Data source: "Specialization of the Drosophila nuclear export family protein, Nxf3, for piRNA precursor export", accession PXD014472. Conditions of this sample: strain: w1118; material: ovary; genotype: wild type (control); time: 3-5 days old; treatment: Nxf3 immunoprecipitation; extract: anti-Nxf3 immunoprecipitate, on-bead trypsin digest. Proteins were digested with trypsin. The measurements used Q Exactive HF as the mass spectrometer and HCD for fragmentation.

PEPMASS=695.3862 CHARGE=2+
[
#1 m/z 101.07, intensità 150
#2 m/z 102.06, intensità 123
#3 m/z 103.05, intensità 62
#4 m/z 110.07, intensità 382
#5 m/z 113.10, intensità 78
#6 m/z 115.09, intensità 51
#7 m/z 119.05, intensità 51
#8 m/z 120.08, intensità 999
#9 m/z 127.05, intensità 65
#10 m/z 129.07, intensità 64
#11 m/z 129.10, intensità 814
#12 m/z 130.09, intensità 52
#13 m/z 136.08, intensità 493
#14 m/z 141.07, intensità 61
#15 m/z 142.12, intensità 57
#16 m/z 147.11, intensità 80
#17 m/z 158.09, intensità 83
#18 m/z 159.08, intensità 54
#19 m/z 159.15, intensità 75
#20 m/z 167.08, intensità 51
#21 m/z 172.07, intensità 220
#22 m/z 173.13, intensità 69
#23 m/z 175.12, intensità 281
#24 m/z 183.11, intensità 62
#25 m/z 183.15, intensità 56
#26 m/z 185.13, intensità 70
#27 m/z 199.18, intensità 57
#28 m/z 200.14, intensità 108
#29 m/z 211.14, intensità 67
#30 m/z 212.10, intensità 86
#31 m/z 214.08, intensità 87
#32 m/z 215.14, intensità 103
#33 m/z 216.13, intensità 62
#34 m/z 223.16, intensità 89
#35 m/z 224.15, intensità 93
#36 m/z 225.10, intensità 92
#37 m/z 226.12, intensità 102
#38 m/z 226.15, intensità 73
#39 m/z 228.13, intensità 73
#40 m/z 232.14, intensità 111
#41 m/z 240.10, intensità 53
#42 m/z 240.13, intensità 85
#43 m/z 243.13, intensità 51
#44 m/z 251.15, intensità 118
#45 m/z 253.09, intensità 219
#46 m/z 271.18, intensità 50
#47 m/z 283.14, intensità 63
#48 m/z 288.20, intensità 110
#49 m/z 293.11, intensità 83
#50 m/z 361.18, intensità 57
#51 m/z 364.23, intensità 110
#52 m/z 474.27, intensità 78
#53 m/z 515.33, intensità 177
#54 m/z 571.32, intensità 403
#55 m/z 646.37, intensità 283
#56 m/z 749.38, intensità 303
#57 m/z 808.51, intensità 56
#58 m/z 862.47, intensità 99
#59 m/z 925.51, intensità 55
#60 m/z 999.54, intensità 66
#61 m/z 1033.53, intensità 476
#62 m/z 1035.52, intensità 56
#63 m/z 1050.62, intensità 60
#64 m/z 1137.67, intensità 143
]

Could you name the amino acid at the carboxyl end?
R (arginine).

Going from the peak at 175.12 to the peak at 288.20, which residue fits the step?
Delta = 113.08; match: leucine or isoleucine (L/I) (residue mass 113.08).

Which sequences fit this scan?
DHSELLFFILR, probability 0.90

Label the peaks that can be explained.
{"102.06": "Imm-E", "110.07": "Imm-H", "120.08": "Imm-F", "158.09": "y1-NH3", "175.12": "y1", "225.10": "a2", "253.09": "b2", "271.18": "y2-NH3", "288.20": "y2", "808.51": "y6", "1137.67": "y9"}

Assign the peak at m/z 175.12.
The ion at m/z 175.12 is y1, corresponding to the last residue (R), charge 1+.